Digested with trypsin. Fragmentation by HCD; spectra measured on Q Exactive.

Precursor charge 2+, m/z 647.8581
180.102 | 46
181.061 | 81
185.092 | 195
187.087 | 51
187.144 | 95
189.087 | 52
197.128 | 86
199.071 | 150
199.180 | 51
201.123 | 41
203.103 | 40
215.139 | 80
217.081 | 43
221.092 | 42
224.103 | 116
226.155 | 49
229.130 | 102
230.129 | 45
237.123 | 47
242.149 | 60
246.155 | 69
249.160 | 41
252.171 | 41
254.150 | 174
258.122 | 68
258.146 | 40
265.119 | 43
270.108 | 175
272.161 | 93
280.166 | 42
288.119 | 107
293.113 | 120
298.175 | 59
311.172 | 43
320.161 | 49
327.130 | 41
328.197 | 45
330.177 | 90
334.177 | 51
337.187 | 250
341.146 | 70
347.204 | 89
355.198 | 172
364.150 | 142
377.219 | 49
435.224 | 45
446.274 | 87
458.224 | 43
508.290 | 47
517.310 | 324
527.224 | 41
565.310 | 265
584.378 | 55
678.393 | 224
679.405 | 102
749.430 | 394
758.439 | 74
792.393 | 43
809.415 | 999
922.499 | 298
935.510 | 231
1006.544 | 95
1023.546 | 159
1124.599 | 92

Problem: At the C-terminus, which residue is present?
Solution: Arginine, i.e. R.

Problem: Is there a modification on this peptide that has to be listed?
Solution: Modifications to report: none.

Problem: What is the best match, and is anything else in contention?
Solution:
1. GLTTIYEAVTAR (0.90)

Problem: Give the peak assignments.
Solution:
- 809.42: y7
- 517.31: y5
- 922.50: y8
- 254.15: b3-H2O
- 355.20: b4-H2O
- 1023.55: y9
- 364.15: int YEA
- 229.13: y2-NH3
- 272.16: b3
- 1124.60: y10
- 330.18: y3-NH3
- 347.20: y3
- 446.27: y4
- 246.16: y2
- 792.39: y7-NH3
Likely interfering peptide: ESAAWALGYVAR, 2+, precursor 647.33. Ions: b2 217.08, b3 288.12, y4 508.29, y5 565.31, y6 678.39, y7 749.43, y8 935.51, y9 1006.54